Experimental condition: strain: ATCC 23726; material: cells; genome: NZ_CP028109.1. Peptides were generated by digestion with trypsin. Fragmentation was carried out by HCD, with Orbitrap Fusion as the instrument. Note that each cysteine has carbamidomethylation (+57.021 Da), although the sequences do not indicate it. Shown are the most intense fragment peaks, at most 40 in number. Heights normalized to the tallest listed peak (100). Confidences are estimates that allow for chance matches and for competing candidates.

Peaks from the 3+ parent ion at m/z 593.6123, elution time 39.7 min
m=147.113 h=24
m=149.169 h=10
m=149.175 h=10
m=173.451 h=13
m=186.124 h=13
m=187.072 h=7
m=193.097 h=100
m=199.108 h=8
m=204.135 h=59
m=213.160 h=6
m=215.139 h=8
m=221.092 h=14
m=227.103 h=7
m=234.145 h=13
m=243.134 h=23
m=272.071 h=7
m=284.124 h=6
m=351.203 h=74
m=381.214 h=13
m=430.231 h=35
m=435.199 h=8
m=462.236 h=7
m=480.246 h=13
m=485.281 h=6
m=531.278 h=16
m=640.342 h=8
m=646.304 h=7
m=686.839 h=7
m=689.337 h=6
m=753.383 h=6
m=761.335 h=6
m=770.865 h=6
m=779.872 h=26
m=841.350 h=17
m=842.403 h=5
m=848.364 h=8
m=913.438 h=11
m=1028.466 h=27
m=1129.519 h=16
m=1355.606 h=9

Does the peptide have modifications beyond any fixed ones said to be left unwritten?
Reportable modification: yes; deamidation on N11.

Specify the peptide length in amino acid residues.
Peptide length = 17 residues.

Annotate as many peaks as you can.
y1 +K	147.113
y2 +G	204.135
y4 +PE	430.231
y5 +T	531.278
y6 +D	646.304
y7 +N(deam)	761.335
y8 +S	848.364
y13++	686.839
y15++ +GE	779.872
b2 +GY	221.092
y2-H2O	186.124
y15-H2O++	770.865
a2	193.097
int GE	187.072
int TP	199.108
int PE	227.103
int PEG	284.124

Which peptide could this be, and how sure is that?
GYGESRPIASN(deam)DTPEGK
Certainty: secure, 99%

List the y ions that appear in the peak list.
y1, y2, y4, y5, y6, y7, y8, y13 and y15.

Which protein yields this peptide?
OmpA family protein (HMPREF0397_0908, D5RCH3), residues 365 to 381.